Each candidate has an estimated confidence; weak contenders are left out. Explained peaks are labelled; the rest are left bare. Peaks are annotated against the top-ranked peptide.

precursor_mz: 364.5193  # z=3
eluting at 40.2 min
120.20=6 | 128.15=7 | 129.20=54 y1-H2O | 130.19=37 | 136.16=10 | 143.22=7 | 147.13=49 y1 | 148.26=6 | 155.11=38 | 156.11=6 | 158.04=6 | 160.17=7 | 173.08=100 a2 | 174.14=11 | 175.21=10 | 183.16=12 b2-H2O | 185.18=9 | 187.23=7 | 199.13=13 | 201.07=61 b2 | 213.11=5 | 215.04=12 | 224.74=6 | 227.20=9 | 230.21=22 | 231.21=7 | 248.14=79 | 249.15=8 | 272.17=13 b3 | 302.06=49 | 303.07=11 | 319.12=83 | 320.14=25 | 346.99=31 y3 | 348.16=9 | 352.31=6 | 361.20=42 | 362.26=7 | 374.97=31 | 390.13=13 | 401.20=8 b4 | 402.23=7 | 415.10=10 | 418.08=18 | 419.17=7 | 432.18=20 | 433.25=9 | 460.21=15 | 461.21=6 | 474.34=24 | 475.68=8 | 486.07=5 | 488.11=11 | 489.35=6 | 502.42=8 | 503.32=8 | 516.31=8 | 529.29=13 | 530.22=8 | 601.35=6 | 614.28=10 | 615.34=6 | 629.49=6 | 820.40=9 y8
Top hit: SIAEMGGVAEK [85%]
Elemental formula: C45H78N12O17S
Calculated monoisotopic mass: 1090.5329 Da
Error: +2.9 ppm
Matched intensity: 29%
Backbone bonds with an ion: 5 of 10
Protein: Phosphate-specific transport system accessory protein PhoU (phoU, A0A1S1P8I1)
Residues: 19-29
Neutral mass: 1090.536 Da
Residues the ladder does not order: S1-I2, M5-V8, A9-E10

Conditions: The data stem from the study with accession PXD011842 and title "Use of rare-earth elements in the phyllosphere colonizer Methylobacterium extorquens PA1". Derived from Methylorubrum extorquens PA1. Sample details: strain: PA1; material: bacterial cells. Digestion: trypsin. Measured on Orbitrap Fusion (HCD). The fragment scans are low resolution (about ±0.5 m/z).